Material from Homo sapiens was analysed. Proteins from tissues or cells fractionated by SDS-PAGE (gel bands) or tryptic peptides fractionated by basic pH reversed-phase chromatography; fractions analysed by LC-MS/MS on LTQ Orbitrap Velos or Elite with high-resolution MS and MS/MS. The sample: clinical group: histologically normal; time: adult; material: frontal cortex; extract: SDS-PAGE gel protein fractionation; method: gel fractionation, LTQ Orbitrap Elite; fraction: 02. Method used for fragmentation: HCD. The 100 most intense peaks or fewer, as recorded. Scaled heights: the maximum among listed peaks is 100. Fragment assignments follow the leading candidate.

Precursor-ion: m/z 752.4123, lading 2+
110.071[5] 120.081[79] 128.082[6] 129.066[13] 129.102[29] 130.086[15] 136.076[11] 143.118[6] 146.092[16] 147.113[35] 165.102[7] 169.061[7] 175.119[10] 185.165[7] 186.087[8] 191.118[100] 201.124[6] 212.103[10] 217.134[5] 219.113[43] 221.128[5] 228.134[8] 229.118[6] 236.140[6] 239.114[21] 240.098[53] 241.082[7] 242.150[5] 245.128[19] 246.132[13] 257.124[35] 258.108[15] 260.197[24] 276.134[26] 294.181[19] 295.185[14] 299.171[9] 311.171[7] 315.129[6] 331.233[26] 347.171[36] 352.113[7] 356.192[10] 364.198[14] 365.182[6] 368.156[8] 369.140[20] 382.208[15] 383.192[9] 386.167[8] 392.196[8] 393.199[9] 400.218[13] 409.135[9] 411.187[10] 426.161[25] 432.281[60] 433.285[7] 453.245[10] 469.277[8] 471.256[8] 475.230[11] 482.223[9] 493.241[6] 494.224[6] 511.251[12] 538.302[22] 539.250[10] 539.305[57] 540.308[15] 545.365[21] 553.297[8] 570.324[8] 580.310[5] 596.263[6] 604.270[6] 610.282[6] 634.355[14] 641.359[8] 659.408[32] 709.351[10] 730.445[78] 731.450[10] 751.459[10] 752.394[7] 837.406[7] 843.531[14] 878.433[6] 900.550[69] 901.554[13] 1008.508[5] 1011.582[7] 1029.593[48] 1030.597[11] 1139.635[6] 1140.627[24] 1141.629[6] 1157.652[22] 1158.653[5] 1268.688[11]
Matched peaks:
147.113  y1
260.197  y2
331.233  y3
432.281  y4
545.365  y5
659.408  y6
730.445  y7
843.531  y8
900.550  y9
1029.593  y10
1157.652  y11
219.113  b2
347.171  b3
475.230  b4
604.270  b5
129.102  y1-H2O
130.086  y1-NH3
1011.582  y10-H2O
1139.635  y11-H2O
1140.627  y11-NH3
570.324  y11-H2O 2+
1268.688  y12-NH3
634.355  y12-H2O 2+
191.118  a2
186.087  internal AN
228.134  internal NI
240.098  internal QE-H2O
242.150  internal GIA
257.124  internal QQ
258.108  internal QE
276.134  internal FQ
299.171  internal IAN
315.129  internal QEG
356.192  internal GIAN
368.156  internal QQE-H2O
386.167  internal QQE
400.218  internal ANIT
120.081  Imm-F
433.285  y4 13C
731.450  y7 13C
901.554  y9 13C
1030.597  y10 13C
1141.629  y11-NH3 13C
1158.653  y11 13C
Candidate: AFQQEGIANITALK
Match probability: 99%
Calculated mass: 1502.8093 Da; Mass error: +0.5 ppm; Explained intensity: 64%; Source protein: Spectrin alpha chain, non-erythrocytic 1 (SPTAN1, Q13813); Measured neutral mass: 1502.810 Da; Order not shown by the fragments: A1-F2